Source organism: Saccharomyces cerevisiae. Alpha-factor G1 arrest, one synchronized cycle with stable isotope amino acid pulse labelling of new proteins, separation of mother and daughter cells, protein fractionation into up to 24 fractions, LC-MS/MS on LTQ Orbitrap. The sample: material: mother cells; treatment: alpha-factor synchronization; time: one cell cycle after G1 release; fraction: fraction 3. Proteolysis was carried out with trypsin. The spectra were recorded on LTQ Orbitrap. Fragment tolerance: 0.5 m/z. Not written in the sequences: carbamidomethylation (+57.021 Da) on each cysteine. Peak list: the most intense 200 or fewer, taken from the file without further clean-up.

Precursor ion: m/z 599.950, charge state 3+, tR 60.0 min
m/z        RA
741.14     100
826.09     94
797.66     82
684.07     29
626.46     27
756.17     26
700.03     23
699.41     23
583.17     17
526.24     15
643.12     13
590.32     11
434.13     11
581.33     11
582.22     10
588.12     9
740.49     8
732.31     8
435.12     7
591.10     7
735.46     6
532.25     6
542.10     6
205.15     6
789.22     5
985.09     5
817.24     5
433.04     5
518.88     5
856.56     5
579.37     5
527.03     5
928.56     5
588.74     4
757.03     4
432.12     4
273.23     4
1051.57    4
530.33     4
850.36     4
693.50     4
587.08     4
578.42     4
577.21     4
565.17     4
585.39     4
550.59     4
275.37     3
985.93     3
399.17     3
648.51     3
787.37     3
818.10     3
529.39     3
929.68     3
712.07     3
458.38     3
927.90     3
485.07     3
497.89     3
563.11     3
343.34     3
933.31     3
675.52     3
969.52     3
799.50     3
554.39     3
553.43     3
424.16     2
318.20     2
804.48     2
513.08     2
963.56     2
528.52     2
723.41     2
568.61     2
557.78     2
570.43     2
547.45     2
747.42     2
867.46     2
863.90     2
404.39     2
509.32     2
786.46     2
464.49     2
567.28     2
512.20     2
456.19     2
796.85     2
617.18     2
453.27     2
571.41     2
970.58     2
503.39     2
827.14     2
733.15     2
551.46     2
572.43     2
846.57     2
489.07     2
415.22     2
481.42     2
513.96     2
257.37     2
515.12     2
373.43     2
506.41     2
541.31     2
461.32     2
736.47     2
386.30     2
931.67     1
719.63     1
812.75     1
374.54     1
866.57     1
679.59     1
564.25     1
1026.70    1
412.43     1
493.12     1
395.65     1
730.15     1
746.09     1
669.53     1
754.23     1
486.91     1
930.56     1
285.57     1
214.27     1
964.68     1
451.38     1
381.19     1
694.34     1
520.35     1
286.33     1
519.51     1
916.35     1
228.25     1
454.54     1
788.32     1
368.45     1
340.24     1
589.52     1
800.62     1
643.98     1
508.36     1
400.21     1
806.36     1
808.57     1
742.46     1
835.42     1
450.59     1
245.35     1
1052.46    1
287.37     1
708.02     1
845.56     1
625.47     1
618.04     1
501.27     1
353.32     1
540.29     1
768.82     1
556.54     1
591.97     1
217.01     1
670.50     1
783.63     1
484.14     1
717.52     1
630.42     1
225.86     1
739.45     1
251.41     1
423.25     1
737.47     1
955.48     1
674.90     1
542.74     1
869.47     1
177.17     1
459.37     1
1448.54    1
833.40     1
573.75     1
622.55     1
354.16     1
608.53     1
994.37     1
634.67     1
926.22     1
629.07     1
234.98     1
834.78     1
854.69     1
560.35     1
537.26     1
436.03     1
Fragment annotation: 404.39 y3 +EKK; 735.46 y6 +SED; 497.89 y8^2 +MQ; 1051.57 y9 +G; 526.24 y9^2; 583.17 y10^2 +L; 626.46 y11^2 +S; 684.07 y12^2 +D; 741.14 y13^2 +N; 797.66 y14^2 +L; 826.09 y15^2 +G; 205.15 b2 +FG; 318.20 b3 +L; 547.45 b5 +ND; 747.42 b7 +SL; 804.48 b8 +G; 736.47 y6 M+1; 1052.46 y9 M+1
Best hit: FGLNDSLGMQSEDEKK
Estimated confidence: secure
Next best: none found
PTMs: none | Chemical formula: C75H120N20O29S | Calculated mass: 1796.8251 Da | Matched intensity: 44% | Protein match: AP-2 complex subunit mu (APM4, Q99186) | Protein's organism: Saccharomyces cerevisiae